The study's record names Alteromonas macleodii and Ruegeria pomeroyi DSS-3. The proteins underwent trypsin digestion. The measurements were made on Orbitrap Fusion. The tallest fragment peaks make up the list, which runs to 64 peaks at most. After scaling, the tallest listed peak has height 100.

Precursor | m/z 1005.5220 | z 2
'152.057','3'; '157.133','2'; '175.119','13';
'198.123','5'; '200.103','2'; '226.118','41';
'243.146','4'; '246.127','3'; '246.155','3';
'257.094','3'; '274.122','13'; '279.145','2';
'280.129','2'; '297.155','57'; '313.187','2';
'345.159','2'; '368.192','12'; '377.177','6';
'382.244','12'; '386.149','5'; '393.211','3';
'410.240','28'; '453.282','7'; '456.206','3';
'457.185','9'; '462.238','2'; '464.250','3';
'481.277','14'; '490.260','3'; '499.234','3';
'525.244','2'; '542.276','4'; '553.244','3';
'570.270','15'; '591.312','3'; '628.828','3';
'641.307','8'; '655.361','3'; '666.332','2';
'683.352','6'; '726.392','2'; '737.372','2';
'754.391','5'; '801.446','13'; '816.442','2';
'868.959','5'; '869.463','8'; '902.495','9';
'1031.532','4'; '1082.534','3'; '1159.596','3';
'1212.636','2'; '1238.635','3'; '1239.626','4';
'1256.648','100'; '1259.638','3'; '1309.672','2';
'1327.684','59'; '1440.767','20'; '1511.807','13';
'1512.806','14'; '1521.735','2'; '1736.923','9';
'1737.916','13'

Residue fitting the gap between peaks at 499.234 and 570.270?
The distance between the peaks is 71.036, which fits the residue mass of alanine (A), 71.037.

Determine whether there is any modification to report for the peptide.
Yes, list carbamidomethylation on C2.

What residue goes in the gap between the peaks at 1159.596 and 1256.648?
The separation is 97.052, consistent with proline (P) at residue mass 97.053.

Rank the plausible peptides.
- LC[+57.0215]PQAIAPQETPLTLSDR (firm, 99%)

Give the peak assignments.
m/z 175.119: y1
m/z 198.123: internal PQ-28
m/z 200.103: internal QA
m/z 226.118: internal PQ
m/z 246.127: a2
m/z 274.122: b2
m/z 297.155: internal PQA
m/z 313.187: internal QAI
m/z 377.177: y3
m/z 386.149: internal C[+57.0215]PQ
m/z 410.240: internal PQAI
m/z 456.206: internal PQET
m/z 457.185: internal C[+57.0215]PQA
m/z 481.277: internal PQAIA
m/z 490.260: y4
m/z 499.234: b4
m/z 542.276: a5
m/z 553.244: b5-17
m/z 570.270: b5
m/z 591.312: y5
m/z 628.828: y11(2+)
m/z 655.361: a6
m/z 666.332: b6-17
m/z 683.352: b6
m/z 726.392: a7
m/z 737.372: b7-17
m/z 754.391: b7
m/z 801.446: y7
m/z 868.959: y16(2+)
m/z 869.463: y16(2+) M+1
m/z 902.495: y8
m/z 1031.532: y9
m/z 1159.596: y10
m/z 1238.635: y11-18
m/z 1239.626: y11-17
m/z 1256.648: y11
m/z 1309.672: y12-18
m/z 1327.684: y12
m/z 1440.767: y13
m/z 1511.807: y14
m/z 1512.806: y14 M+1
m/z 1736.923: y16
m/z 1737.916: y16 M+1

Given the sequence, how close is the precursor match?
Taking 1005.5199 as the calculated m/z, the error equals +2.1 ppm.

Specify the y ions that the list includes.
y1, y3, y4, y5, y7, y8, y9, y10, y11, y12, y13, y14 and y16.

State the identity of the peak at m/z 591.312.
m/z 591.312 = y5; the last 5 residues (TLSDR), charge 1+.